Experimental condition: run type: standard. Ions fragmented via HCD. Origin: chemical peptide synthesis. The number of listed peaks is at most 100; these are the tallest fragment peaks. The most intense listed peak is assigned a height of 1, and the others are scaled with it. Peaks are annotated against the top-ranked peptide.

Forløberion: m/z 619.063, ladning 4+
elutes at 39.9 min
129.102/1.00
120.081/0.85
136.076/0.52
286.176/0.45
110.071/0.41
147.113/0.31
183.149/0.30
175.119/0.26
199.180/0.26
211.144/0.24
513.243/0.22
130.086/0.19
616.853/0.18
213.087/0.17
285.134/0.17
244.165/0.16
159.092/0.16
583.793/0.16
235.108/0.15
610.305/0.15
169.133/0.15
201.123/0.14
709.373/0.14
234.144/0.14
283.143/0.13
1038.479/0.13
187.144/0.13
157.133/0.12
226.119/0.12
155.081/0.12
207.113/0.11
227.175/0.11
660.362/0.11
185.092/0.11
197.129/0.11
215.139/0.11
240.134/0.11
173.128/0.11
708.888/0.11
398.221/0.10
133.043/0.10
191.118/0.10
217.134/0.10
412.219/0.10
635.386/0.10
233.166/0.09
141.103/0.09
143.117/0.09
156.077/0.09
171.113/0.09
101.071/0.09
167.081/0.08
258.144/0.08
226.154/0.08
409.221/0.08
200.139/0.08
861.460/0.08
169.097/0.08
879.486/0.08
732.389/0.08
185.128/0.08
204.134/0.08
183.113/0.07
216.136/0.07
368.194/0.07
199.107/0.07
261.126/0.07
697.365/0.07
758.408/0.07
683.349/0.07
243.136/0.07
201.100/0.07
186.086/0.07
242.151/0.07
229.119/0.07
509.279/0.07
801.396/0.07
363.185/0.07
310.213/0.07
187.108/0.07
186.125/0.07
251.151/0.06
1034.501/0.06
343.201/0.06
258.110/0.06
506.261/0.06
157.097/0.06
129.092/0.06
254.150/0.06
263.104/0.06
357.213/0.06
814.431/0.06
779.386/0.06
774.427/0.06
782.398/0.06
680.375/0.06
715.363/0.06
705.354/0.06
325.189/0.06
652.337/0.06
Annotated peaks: {"y1 +K": 147.11, "y2 +S": 234.14, "y3 +E": 363.19, "y9": 1038.48, "y10++ +K": 583.79, "b2 +FH": 285.13, "b3 +L": 398.22, "b4 +D": 513.24, "b5 +P": 610.31, "b6 +V": 709.37, "y1-H2O": 129.10, "y1-NH3": 130.09, "y2-H2O": 216.14, "internal PVNG": 368.19, "imm(Q)": 101.07, "imm(H)": 110.07, "imm(F)": 120.08}
Suggested sequence: FHLDPVNGQISVKGNIDFEESK
Certainty: good
Lower-ranked matches: none
Elemental formula: C110H169N29O36 | Theoretical neutral mass: 2472.2285 Da | Bonds covered: 10 of 21 | Neutral mass: 2472.223 Da